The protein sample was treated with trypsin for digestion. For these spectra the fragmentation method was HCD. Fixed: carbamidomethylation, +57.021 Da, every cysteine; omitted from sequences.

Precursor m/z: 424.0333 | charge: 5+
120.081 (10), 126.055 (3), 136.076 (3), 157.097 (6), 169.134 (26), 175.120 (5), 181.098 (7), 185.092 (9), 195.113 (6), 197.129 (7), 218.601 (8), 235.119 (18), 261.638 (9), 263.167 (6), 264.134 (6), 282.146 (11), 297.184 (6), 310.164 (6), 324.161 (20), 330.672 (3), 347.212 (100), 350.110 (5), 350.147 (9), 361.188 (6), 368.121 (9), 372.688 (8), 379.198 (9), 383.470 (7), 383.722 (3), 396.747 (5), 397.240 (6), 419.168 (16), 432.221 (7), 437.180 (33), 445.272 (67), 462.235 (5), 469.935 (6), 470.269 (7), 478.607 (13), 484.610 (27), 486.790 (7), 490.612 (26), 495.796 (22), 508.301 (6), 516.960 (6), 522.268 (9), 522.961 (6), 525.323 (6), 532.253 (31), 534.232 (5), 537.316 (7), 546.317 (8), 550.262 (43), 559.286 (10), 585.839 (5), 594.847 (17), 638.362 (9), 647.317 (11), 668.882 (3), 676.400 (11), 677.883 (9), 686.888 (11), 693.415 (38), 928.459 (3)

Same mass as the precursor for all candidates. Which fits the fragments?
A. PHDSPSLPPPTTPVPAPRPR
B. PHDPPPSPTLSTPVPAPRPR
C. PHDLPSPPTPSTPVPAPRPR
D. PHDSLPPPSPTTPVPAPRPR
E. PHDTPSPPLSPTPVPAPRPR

Select D (PHDSLPPPSPTTPVPAPRPR).

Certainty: confident
Ions assigned: 157.097 is int. PS-CO; 169.134 is int. PV-CO; 175.120 is y(1); 185.092 is int. PS; 195.113 is int. PP; 197.129 is int. PV; 235.119 is b(2); 263.167 is y(4)++; 264.134 is int. PPS-H2O; 282.146 is int. PPS; 297.184 is y(8)+++; 324.161 is b(6)++; 347.212 is y(6)++; 350.147 is b(3); 372.688 is b(7)++; 379.198 is int. PPPS; 396.747 is y(7)++; 419.168 is b(4)-H2O; 437.180 is b(4); 445.272 is y(8)++; 486.790 is y(9)-H2O++; 490.612 is y(14)+++; 495.796 is y(9)++; 508.301 is y(4)-NH3; 522.268 is a(5); 522.961 is y(15)+++; 525.323 is y(4); 532.253 is b(5)-H2O; 537.316 is y(10)-H2O++; 546.317 is y(10)++; 550.262 is b(5); 585.839 is y(11)-H2O++; 594.847 is y(11)++; 638.362 is y(12)++; 647.317 is b(6); 677.883 is y(13)-H2O++; 686.888 is y(13)++; 693.415 is y(6); 928.459 is b(9)